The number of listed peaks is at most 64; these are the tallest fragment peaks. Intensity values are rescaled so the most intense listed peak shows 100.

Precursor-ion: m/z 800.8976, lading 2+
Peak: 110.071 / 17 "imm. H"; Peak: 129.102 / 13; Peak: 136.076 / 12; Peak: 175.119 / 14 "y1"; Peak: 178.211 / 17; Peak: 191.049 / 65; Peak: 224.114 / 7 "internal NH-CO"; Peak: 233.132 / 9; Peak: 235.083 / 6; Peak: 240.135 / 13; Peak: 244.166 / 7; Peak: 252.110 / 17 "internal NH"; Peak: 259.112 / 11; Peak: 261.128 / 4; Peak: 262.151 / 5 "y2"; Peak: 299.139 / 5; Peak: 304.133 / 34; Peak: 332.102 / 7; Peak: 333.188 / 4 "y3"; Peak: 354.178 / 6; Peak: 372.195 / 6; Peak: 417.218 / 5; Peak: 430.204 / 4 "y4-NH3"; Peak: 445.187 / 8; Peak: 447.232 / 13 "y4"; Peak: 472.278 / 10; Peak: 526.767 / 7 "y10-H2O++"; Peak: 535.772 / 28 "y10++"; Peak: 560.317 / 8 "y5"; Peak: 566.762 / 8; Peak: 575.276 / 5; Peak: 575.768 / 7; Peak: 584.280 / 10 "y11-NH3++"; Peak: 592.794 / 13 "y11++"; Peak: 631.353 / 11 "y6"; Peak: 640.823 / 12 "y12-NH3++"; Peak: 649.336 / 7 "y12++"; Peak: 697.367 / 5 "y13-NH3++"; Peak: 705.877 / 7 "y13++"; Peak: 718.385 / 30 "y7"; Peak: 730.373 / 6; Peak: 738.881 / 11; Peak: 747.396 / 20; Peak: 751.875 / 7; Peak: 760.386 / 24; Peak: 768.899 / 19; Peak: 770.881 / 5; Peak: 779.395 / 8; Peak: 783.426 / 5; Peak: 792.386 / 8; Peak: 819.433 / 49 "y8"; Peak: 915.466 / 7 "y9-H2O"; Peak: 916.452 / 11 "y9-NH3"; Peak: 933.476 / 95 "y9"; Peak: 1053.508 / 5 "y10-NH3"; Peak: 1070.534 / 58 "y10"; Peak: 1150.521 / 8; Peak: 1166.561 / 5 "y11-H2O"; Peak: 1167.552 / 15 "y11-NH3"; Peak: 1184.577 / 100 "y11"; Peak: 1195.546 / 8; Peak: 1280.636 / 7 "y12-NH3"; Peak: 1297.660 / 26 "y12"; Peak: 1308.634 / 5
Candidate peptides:
  [+42.0106]-M[+15.9949]IINHNTSAINASR as its M+1 isotope: 99%
Monoisotopic mass: 1598.7835 Da
Cleavages seen: 13 of 13
Observed mass: 1599.781 Da (M+1 peak)
Order not shown by the fragments: none

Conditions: The sample was prepared from Borreliella burgdorferi. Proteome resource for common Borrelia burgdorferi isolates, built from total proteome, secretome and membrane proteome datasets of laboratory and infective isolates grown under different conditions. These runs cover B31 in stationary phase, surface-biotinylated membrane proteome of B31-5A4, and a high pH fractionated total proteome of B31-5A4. Sample details: run type: fraction series; strain: B31-5A4; extract: total proteome, high pH reversed-phase fractionation; fraction: fraction 6.